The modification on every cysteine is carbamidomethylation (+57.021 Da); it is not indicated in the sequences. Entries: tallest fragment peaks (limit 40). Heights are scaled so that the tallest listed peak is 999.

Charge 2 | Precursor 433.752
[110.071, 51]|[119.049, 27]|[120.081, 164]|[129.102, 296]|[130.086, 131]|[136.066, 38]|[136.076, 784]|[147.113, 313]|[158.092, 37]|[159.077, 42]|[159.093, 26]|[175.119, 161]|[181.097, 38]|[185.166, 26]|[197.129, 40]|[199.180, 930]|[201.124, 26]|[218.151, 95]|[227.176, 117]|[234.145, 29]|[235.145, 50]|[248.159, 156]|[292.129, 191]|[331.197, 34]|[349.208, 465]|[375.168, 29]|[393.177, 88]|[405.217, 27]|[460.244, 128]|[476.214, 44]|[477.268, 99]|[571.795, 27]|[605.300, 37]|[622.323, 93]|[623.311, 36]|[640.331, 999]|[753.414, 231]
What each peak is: 147.11 [y1 +K], 248.16 [y2 +T], 349.21 [y3 +T], 477.27 [y4 +Q], 640.33 [y5 +Y], 753.41 [y6 +I], 227.18 [b2 +LI], 129.10 [y1-H2O], 130.09 [y1-NH3], 331.20 [y3-H2O], 460.24 [y4-NH3], 622.32 [y5-H2O], 199.18 [a2], 292.13 [internal YQ], 375.17 [internal YQT-H2O], 393.18 [internal YQT], 136.08 [imm(Y)]
Top hit: LIYQTTK
Probability: 99%
Alternatives: nothing close
Modified residues: none; Monoisotopic mass: 865.4909 Da; Matched intensity: 83%; Backbone bonds with an ion: 6 of 6; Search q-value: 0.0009; Neutral mass: 865.489 Da

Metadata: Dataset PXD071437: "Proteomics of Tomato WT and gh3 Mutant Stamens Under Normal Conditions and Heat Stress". Sample organism: Solanum lycopersicum. Sample conditions: strain: Micro-Tom; material: stamens from 10 mm floral buds. The protein sample was treated with trypsin for digestion. Instrument of acquisition: Q Exactive.